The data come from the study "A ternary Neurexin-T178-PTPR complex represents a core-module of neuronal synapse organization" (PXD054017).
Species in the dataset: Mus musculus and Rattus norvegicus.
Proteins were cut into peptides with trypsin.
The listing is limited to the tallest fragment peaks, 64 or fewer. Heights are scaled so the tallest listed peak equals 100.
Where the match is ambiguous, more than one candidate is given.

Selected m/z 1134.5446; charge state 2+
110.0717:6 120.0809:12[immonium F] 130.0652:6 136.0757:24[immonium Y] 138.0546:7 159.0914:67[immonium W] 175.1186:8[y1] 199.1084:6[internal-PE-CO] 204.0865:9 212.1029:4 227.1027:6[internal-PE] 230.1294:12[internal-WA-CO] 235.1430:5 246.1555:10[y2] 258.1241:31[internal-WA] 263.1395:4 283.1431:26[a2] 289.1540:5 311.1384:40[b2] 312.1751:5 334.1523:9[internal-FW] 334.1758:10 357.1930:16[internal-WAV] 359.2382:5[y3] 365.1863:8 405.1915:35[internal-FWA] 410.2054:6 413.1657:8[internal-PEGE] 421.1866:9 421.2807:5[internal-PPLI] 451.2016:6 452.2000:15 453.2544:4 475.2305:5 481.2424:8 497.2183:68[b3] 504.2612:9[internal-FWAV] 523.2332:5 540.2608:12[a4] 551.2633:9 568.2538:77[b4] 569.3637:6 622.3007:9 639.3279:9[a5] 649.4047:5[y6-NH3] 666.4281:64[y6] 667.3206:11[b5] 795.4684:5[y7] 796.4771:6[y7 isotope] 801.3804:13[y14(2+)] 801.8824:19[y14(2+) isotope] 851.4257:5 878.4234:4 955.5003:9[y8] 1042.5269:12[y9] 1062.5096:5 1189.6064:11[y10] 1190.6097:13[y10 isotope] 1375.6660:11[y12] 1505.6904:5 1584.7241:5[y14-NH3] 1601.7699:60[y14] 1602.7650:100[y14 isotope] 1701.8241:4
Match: YFWAVPEGEFSC[Carbamidomethyl]EPPLIAR (prob. 0.99)
Modified residues: carbamidomethylation on C12
Calculated monoisotopic mass: 2267.0721 Da
Mass error: +1.1 ppm
Cleavages seen: 13 of 18